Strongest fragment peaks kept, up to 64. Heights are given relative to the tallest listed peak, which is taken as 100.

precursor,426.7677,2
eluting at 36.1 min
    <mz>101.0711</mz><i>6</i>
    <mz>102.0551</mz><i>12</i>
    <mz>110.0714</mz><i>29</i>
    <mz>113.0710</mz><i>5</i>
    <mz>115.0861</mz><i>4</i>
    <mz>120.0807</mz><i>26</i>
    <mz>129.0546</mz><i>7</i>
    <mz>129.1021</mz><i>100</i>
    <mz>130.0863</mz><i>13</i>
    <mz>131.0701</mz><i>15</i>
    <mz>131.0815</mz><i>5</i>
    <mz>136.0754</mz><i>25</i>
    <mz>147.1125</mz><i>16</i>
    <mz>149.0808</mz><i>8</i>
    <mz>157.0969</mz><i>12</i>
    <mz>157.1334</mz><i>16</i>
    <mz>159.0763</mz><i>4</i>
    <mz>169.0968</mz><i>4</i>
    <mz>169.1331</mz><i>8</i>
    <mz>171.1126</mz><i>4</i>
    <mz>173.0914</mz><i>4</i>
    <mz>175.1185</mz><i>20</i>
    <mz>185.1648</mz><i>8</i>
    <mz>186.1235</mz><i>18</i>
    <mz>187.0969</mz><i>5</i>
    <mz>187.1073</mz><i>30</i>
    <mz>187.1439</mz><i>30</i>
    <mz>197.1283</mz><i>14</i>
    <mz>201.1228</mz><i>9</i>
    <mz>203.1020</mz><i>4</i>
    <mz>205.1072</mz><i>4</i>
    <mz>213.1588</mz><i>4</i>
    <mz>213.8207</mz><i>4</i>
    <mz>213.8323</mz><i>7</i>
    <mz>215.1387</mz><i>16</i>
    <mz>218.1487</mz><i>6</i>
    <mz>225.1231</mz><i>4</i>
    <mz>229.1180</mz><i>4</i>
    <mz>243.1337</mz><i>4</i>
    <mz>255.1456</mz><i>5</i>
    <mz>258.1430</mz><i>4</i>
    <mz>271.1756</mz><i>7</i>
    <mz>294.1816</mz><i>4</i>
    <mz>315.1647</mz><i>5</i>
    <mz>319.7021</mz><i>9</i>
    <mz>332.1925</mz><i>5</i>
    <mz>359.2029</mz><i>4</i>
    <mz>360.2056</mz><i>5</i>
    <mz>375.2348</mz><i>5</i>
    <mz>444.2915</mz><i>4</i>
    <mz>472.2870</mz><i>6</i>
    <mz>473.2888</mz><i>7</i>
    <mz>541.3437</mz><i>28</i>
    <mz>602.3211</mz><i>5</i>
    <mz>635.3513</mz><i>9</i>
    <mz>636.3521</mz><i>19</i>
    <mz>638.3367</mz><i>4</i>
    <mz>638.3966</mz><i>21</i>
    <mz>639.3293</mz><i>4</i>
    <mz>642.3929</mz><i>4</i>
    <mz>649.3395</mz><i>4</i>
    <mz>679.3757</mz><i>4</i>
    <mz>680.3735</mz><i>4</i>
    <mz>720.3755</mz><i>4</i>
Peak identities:
175.1185 y1 +R
444.2915 y4 +VAV
541.3437 y5 +P
271.1756 y5++
638.3966 y6 +P
319.7021 y6++
215.1387 b2 +TL
197.1283 b2-H2O
294.1816 b3-H2O
187.1439 a2
Best candidate: TLPPVAVR
Reliability: 98%
Mods: none | Formula: C39H69N11O10 | Source protein: Centrosomal protein CCDC61 (Ccdc61, Q3UJV1) | Location: 283-290 | Species: Mus musculus | Measured neutral mass: 851.521 Da

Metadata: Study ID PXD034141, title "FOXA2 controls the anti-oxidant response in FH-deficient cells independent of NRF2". Taxonomy: Mus musculus. Sample conditions: strain: Fh1-/- clone 1 cell line; material: cells; genotype: Fh1 knockout; time: 48 hours culture; extract: RIME immunoprecipitation, on-bead tryptic digest. The peptides result from digestion with trypsin. Data were collected with HCD fragmentation on Q Exactive HF.